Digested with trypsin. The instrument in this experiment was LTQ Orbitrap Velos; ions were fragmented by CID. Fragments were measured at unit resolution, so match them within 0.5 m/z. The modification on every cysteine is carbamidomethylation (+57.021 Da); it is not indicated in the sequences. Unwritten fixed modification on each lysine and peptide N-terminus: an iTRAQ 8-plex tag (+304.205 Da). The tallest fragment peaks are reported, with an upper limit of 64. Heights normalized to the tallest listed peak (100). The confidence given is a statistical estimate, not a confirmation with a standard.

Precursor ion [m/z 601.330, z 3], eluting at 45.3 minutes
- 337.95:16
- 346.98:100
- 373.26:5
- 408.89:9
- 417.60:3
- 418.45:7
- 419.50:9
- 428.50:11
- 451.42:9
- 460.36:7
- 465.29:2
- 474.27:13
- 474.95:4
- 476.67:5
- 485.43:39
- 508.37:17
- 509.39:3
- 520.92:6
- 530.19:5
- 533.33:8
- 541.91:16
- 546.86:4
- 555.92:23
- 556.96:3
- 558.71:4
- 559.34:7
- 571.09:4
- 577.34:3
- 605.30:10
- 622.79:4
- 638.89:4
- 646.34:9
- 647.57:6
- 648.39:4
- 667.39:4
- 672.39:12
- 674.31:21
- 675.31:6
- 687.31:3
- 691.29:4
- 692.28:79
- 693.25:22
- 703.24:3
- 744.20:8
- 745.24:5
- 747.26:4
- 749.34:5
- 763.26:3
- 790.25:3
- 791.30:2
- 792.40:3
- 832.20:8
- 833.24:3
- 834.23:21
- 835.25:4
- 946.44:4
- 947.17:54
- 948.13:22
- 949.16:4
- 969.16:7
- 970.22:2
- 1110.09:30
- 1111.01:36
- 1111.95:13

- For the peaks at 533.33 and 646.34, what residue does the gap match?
  That is a gap of 113.01, so it matches leucine or isoleucine (L/I) (residue mass 113.08).

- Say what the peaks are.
  y1 (451.42), y2 (508.37), y4 (692.28), y4^2 (346.98), y5^2 (428.50), y6^2 (485.43), b1 (418.45), b2 (533.33), b3 (646.34), b6 (947.17), b6^2 (474.27), b7^2 (555.92), y3-H2O (577.34), y4-H2O (674.31), y5-H2O^2 (419.50), y2 13C (509.39), y4-H2O 13C (675.31), y4 13C (693.25), b6 13C (948.13)

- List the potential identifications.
  LDLGEDYPSGK - firm

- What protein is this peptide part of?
  DEAH (Asp-Glu-Ala-His) box polypeptide 15 (Predicted), isoform CRA_a (Dhx15_predicted, A6IJI3, Rattus norvegicus), residues 7 to 17; number of other genes with the same peptide: 1.